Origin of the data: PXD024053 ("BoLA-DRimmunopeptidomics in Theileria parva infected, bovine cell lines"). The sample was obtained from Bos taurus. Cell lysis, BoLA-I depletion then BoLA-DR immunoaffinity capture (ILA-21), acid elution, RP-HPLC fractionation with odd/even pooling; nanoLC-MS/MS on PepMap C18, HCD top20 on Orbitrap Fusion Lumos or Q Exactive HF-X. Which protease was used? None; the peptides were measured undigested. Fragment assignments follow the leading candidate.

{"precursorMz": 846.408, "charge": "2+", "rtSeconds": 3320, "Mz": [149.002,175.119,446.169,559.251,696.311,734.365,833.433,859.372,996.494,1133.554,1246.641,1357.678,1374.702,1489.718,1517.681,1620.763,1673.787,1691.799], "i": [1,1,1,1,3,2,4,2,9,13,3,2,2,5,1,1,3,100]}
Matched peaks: y1 = 175.119, y6 = 734.365, y7 = 833.433, y8 = 996.494, y9 = 1133.554, y10 = 1246.641, y11 = 1374.702, y12 = 1489.718, y13 = 1620.763, b4 = 446.169, b5 = 559.251, b6 = 696.311, b7 = 859.372, b13 = 1517.681, y11-NH3 = 1357.678, precursor = 1691.799
Assignment: AMDQLHYVTELTDR
Certainty: 99%
Calculated mass: 1690.7985 Da
Backbone bonds with an ion: 9 of 13